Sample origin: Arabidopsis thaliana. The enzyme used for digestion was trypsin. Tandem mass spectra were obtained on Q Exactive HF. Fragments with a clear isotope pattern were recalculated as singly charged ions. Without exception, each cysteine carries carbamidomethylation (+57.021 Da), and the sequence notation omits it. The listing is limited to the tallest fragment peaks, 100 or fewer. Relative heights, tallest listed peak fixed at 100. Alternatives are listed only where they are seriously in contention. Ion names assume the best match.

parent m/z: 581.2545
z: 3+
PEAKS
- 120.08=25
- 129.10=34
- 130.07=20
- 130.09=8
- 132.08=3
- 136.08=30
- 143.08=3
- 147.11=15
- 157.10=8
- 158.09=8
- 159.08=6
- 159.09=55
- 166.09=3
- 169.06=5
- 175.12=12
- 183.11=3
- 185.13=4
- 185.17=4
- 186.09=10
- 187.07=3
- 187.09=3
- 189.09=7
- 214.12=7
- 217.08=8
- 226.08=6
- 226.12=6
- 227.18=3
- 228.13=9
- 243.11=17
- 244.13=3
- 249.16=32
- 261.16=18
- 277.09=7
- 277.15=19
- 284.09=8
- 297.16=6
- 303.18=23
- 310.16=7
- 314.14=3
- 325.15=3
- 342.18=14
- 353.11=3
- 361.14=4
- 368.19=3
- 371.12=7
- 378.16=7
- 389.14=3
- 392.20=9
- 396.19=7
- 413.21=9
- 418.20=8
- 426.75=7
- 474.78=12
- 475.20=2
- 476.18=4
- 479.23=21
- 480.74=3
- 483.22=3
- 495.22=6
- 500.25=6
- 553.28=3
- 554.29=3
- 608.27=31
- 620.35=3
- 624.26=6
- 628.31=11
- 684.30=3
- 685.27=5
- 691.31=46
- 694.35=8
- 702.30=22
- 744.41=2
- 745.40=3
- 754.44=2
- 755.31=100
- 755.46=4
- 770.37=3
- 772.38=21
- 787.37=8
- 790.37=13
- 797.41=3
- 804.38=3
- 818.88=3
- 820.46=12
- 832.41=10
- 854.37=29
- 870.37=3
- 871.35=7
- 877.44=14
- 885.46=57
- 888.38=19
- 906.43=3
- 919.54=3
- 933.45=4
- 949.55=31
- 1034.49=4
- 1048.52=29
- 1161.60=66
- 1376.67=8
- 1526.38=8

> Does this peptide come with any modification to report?
Yes. Modification entry: oxidation on M11.

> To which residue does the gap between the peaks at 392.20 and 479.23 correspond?
gap=87.03; residue=serine (S); residue mass=87.03

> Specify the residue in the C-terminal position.
The residue is lysine (K).

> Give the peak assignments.
147.11 [y1], 261.16 [y2], 392.20 [y3], 479.23 [y4], 608.27 [y5], 755.31 [y6], 378.16 [y6^2+], 854.37 [y7], 228.13 [b3], 342.18 [b4], 413.21 [b5], 702.30 [b8], 888.38 [b9], 129.10 [y1-H2O], 130.09 [y1-NH3], 244.13 [y2-NH3], 691.31 [y6-CH4SO], 790.37 [y7-CH4SO], 325.15 [b4-NH3], 396.19 [b5-NH3], 483.22 [b6-NH3], 684.30 [b8-H2O], 685.27 [b8-NH3], 870.37 [b9-H2O], 871.35 [b9-NH3], 361.14 [internal ASSD], 476.18 [internal SSDW], 159.09 [imm. W]

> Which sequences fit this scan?
- AGVNASSDWVM[Oxidation]ESMNK | very strong, 99%

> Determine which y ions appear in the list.
y1, y2, y3, y4, y5, y6 and y7.